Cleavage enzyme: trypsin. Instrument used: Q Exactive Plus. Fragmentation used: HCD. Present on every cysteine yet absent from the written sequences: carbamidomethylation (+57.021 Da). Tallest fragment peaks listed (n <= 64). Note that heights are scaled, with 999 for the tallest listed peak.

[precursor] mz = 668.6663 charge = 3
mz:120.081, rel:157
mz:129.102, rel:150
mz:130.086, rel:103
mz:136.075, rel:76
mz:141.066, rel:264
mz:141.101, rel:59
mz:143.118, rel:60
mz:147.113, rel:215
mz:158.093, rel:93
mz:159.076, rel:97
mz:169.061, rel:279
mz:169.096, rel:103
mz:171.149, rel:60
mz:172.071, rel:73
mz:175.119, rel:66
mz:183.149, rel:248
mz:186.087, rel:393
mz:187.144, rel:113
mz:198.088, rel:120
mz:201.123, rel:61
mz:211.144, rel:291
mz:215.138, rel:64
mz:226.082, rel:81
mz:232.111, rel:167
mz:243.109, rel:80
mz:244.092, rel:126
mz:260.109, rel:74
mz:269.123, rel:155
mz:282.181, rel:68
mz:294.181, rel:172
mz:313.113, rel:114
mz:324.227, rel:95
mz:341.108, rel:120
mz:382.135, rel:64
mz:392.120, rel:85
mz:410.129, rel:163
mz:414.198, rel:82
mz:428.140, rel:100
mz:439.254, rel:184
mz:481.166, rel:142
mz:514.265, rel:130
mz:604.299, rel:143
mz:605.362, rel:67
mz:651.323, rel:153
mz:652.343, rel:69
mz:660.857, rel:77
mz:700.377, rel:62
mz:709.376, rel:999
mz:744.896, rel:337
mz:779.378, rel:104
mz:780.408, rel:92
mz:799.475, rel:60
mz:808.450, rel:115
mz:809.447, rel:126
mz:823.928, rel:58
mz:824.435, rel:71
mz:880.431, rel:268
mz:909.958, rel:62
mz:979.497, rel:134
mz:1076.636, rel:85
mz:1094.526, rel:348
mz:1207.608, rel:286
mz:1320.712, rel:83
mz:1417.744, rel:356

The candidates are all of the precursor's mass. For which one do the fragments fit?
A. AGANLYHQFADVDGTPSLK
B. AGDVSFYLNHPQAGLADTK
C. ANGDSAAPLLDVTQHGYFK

Choice C (ANGDSAAPLLDVTQHGYFK). Matched fragment ions of the b and y series: 1 for A, 2 for B and 17 for C.

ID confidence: 0.99
Fragment ions:
ion	m/z
y1	147.113
y2	294.181
y4	514.265
y5	651.323
y6	779.378
y7	880.431
y8	979.497
y9	1094.526
y10	1207.608
y12	1417.744
y12++	709.376
y13++	744.896
y14++	780.408
y15++	823.928
y17++	909.958
b2	186.087
b3	243.109
y1-H2O	129.102
y1-NH3	130.086
y11-NH3++	652.343
y12-H2O++	700.377
b2-NH3	169.061
b3-NH3	226.082
b4-NH3	341.108
b5-NH3	428.140
a2	158.093
int SA-H2O	141.066
int AP-CO	141.101
int SA	159.076
int AP	169.096
int NG	172.071
int PL-CO	183.149
int VT	201.123
int PL	211.144
int APL	282.181
int PLL	324.227
int PLLD	439.254
imm(F)	120.081
imm(Y)	136.075
y15++ 13C	824.435